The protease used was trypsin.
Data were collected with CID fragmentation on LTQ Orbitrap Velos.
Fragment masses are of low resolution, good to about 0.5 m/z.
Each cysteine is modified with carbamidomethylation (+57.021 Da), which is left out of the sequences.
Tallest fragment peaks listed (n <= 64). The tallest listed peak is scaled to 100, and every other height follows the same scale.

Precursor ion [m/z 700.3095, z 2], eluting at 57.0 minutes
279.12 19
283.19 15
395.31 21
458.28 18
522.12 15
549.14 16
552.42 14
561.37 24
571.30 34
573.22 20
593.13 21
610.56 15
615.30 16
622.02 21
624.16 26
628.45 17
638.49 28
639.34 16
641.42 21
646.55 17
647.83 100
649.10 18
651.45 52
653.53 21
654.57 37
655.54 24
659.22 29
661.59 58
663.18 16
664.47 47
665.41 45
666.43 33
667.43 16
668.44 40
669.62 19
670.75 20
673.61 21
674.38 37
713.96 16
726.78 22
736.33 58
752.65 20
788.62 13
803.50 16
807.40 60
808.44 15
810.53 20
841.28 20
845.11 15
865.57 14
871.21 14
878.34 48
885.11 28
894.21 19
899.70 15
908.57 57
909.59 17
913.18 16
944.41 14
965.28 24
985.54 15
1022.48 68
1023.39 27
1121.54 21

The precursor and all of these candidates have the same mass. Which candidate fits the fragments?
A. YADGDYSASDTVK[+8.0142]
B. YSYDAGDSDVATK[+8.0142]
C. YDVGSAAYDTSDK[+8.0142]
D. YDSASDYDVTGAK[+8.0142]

C, sequence YDVGSAAYDTSDK[+8.0142].

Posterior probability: 0.99
Peak identities: {"458.28": "y4", "573.22": "y5 +D", "736.33": "y6 +Y", "807.40": "y7 +A", "878.34": "y8 +A", "965.28": "y9 +S", "1022.48": "y10 +G", "1121.54": "y11 +V", "561.37": "y11++", "279.12": "b2 +YD", "522.12": "b5 +VGS", "593.13": "b6 +A", "664.47": "b7 +A", "808.44": "y7 13C", "1023.39": "y10 13C"}